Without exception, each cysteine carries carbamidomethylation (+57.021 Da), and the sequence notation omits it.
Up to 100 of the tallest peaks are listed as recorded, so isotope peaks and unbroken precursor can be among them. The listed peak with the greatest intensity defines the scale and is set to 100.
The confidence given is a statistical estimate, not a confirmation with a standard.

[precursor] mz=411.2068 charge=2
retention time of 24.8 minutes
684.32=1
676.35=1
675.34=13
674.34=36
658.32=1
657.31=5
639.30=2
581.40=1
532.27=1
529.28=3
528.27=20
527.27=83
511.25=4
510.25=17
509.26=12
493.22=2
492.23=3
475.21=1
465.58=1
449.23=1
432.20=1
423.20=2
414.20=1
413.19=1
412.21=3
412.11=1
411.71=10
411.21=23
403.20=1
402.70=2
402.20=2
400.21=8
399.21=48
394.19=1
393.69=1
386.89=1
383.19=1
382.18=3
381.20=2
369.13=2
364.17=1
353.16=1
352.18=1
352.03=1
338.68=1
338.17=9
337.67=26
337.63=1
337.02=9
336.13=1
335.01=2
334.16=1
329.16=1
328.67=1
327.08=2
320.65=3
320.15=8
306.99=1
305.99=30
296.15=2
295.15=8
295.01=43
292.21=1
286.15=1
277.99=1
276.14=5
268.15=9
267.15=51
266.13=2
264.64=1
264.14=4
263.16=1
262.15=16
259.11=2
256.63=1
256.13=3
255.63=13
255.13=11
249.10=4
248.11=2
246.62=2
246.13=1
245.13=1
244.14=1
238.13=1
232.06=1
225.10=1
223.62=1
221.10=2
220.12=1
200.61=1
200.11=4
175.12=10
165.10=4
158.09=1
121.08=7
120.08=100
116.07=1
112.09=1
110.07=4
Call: FFQHSR [very high]
Modifications: none
Calculated mass: 820.3980 Da
Explained intensity: 81%
Bond coverage: 5 of 5
Organism: Homo sapiens
Precursor neutral mass: 820.399 Da
Assigned peaks:
ion	m/z
y1	175.12
y2	262.15
y3	399.21
y4	527.27
y4²⁺	264.14
y5	674.34
y5²⁺	337.67
b2	295.15
b3	423.20
y1-NH3	158.09
y2-H2O	244.14
y2-NH3	245.13
y3-H2O	381.20
y3-NH3	382.18
y4-H2O	509.26
y4-NH3	510.25
y4-H2O²⁺	255.13
y4-NH3²⁺	255.63
y5-NH3	657.31
y5-H2O²⁺	328.67
y5-NH3²⁺	329.16
a2	267.15
parent-H2O²⁺	402.20
parent-NH3²⁺	402.70
parent²⁺	411.21
internal HS	225.10
internal QH-CO	238.13
internal QH	266.13
internal FQ	276.14
internal QHS	353.16
internal FQH	413.19
immonium H	110.07
immonium R-NH3	112.09
immonium F	120.08
immonium F M+1	121.08
y4-NH3²⁺ M+1	256.13
y4-NH3²⁺ M+2	256.63
y2 M+1	263.16
y4²⁺ M+1	264.64
a2 M+1	268.15
b2 M+1	296.15
y5²⁺ M+1	338.17
y5²⁺ M+2	338.68
y3-NH3 M+1	383.19
y3 M+1	400.21
parent-NH3²⁺ M+1	403.20
parent²⁺ M+1	411.71
parent²⁺ M+2	412.21
y4-NH3 M+1	511.25
y4 M+1	528.27
y4 M+2	529.28
y5-NH3 M+1	658.32
y5 M+1	675.34
y5 M+2	676.35

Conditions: The specimen is from Homo sapiens. Proteolysis: trypsin. Note that fragmentation was by HCD.